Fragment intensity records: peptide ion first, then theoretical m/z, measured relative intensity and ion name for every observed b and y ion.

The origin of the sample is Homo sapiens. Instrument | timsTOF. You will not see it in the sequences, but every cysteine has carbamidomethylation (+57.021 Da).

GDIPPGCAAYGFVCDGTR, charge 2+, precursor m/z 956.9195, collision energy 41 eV
768.334; 999 <b8>,
697.297; 629 <b7>,
383.193; 623 <b4>,
1002.435; 506 <b10>,
911.404; 500 <y8>,
480.245; 487 <b5>,
1074.467; 487 <y9>,
1145.504; 460 <y10>,
448.215; 422 <y4>,
608.246; 357 <y5>,
839.372; 350 <b9>,
707.314; 344 <y6>,
1216.542; 292 <y11>,
1530.646; 272 <y14>,
333.188; 253 <y3>,
537.267; 246 <b6>,
854.383; 234 <y7>,
1206.525; 188 <b12>

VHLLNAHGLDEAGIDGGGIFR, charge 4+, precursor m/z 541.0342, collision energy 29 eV
664.341; 999 <b13^2>,
478.277; 950 <b9^2>,
322.187; 804 <y2>,
600.312; 796 <b11^2>,
606.336; 723 <y6>,
1199.617; 634 <b11>,
1091.548; 552 <y11>,
778.397; 495 <b15^2>,
549.314; 463 <y5>,
891.468; 422 <y9>,
492.293; 317 <y4>,
721.363; 309 <y7>,
577.346; 235 <b5>

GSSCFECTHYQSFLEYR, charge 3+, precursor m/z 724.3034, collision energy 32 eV
890.393; 999 <y13^2>,
338.182; 862 <y2>,
816.859; 656 <y12^2>,
539.192; 611 <b5>,
970.409; 591 <y14^2>,
752.338; 571 <y11^2>,
471.738; 460 <y7^2>,
672.323; 408 <y10^2>,
727.377; 375 <y5>,
1013.925; 346 <y15^2>,
467.225; 333 <y3>,
942.468; 297 <y7>,
1242.590; 290 <y9>,
580.309; 255 <y4>,
364.192; 242 <y5^2>,
392.123; 202 <b4>,
929.313; 202 <b8>,
814.409; 189 <y6>,
621.799; 173 <y9^2>,
668.234; 157 <b6>,
679.250; 144 <b11^2>,
553.269; 137 <y8^2>,
722.766; 137 <b12^2>,
828.265; 137 <b7>,
1105.531; 137 <y8>,
1632.711; 137 <y12>,
1343.638; 127 <y10>,
1066.372; 108 <b9>

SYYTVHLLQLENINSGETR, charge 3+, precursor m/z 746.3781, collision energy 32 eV
663.306; 999 <y6>,
890.433; 735 <y8>,
888.452; 656 <b15^2>,
405.209; 591 <y3>,
553.287; 563 <b9^2>,
776.390; 553 <y7>,
609.830; 488 <b10^2>,
1105.568; 477 <b9>,
912.484; 460 <y16^2>,
510.241; 391 <y9^2>,
630.813; 374 <y11^2>,
731.372; 374 <b12^2>,
566.783; 367 <y10^2>,
751.341; 343 <b6>,
674.351; 336 <b11^2>,
916.963; 330 <b16^2>,
787.914; 323 <b13^2>,
861.960; 323 <y15^2>,
687.355; 316 <y12^2>,
994.016; 306 <y17^2>,
462.231; 302 <y4>,
1132.559; 295 <y10>,
812.426; 278 <y14^2>,
1347.694; 268 <b11>,
1373.702; 264 <y12>,
1019.475; 261 <y9>,
1260.618; 258 <y11>,
1075.547; 244 <y18^2>,
549.263; 240 <y5>,
864.425; 237 <b7>,
388.698; 230 <y7^2>,
445.720; 216 <y8^2>,
276.167; 213 <y2>,
251.103; 209 <b2>,
414.166; 185 <b3>,
844.936; 182 <b14^2>,
1461.737; 179 <b12>,
743.897; 165 <y13^2>,
977.509; 155 <b8>,
1218.652; 127 <b10>,
515.214; 106 <b4>,
1032.008; 93 <b18^2>,
1574.821; 93 <b13>

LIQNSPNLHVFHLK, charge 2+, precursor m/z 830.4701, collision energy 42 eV
355.234; 999 <b3>,
544.324; 622 <y4>,
780.452; 470 <y6>,
1263.684; 470 <b11>,
1104.631; 357 <y9>,
1007.578; 344 <y8>,
1191.663; 284 <y10>,
643.393; 278 <y5>,
1116.616; 251 <b10>,
767.405; 245 <b7>,
1433.765; 218 <y12>,
1305.706; 212 <y11>,
556.309; 179 <b5>

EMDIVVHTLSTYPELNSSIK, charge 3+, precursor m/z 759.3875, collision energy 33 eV
444.245; 999 <y8^2>,
525.777; 595 <y9^2>,
887.483; 529 <y8>,
1008.536; 529 <y18^2>,
1008.983; 432 <b18^2>,
695.340; 384 <b12^2>,
743.866; 346 <b13^2>,
864.929; 315 <b15^2>,
1238.626; 301 <y11>,
921.951; 294 <b16^2>,
548.304; 287 <y5>,
951.023; 259 <y17^2>,
790.430; 252 <y7>,
687.338; 242 <b6>,
260.197; 239 <y2>,
925.445; 239 <b8>,
1226.609; 225 <b11>,
808.387; 200 <b14^2>,
563.284; 187 <b10^2>,
588.270; 187 <b5>,
1050.547; 187 <y9>,
576.301; 180 <y10^2>,
894.481; 159 <y16^2>,
1389.672; 159 <b12>,
1125.561; 138 <b10>,
1038.529; 128 <b9>,
661.388; 114 <y6>,
489.201; 93 <b4>